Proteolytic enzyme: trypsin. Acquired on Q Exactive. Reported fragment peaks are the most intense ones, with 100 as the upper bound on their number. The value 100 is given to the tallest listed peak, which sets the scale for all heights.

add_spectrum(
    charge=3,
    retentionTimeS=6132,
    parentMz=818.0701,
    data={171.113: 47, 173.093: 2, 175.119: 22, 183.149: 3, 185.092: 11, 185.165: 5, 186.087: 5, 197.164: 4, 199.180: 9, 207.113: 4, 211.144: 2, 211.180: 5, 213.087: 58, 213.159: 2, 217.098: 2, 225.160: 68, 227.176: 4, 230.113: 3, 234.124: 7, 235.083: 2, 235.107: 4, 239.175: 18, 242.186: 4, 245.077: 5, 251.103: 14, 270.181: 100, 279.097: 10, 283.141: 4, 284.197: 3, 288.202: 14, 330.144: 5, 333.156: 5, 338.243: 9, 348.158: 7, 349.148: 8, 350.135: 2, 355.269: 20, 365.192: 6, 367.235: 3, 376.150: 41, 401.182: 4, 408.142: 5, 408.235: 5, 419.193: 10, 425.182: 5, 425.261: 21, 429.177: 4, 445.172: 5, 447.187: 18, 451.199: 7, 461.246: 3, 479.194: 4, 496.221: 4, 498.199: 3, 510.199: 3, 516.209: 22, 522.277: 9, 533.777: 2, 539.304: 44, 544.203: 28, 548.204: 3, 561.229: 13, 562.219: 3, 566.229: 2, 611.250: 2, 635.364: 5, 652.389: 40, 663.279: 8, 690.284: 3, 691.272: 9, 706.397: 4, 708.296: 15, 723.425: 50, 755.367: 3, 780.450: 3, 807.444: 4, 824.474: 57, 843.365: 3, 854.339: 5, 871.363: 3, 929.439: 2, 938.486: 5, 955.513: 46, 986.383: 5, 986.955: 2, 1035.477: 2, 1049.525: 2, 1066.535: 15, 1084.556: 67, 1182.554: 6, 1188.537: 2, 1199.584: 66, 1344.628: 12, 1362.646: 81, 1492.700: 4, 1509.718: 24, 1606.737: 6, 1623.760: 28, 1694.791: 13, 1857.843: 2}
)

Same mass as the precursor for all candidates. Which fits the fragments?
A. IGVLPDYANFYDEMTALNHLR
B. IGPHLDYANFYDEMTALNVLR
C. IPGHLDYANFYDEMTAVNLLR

A, that is, IGVLPDYANFYDEMTALNHLR. Ion matches (b and y): 20 for A, 3 for B and 3 for C.

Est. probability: 99%
Peak labels: 171.113 -> b2 | 173.093 -> int. TA | 175.119 -> y1 | 183.149 -> int. LP-CO | 185.092 -> int. PD-CO | 185.165 -> int. VL-CO | 186.087 -> int. AN | 207.113 -> int. YA-CO | 211.144 -> int. LP | 213.087 -> int. PD | 213.159 -> int. VL | 235.107 -> int. YA | 242.186 -> a3 | 245.077 -> int. DE | 251.103 -> int. DY-CO | 270.181 -> b3 | 279.097 -> int. DY | 288.202 -> y2 | 333.156 -> int. ANF | 349.148 -> int. YAN | 350.135 -> int. DYA | 365.192 -> int. LNH | 367.235 -> int. GVLP | 376.150 -> int. PDY | 408.142 -> int. YDE | 408.235 -> y3-NH3 | 425.182 -> int. NFY | 425.261 -> y3 | 447.187 -> int. PDYA | 496.221 -> int. YANF | 522.277 -> y4-NH3 | 533.777 -> y9-H2O^2+ | 539.304 -> y4 | 561.229 -> int. PDYAN | 635.364 -> y5-NH3 | 652.389 -> y5 | 706.397 -> y6-NH3 | 708.296 -> int. PDYANF | 723.425 -> y6 | 755.367 -> y12^2+ | 807.444 -> y7-NH3 | 824.474 -> y7 | 929.439 -> y15^2+ | 938.486 -> y8-NH3 | 955.513 -> y8 | 1035.477 -> y17^2+ | 1084.556 -> y9 | 1182.554 -> y10-NH3 | 1199.584 -> y10 | 1344.628 -> y11-H2O | 1362.646 -> y11 | 1492.700 -> y12-NH3 | 1509.718 -> y12 | 1606.737 -> y13-NH3 | 1623.760 -> y13 | 1694.791 -> y14 | 1857.843 -> y15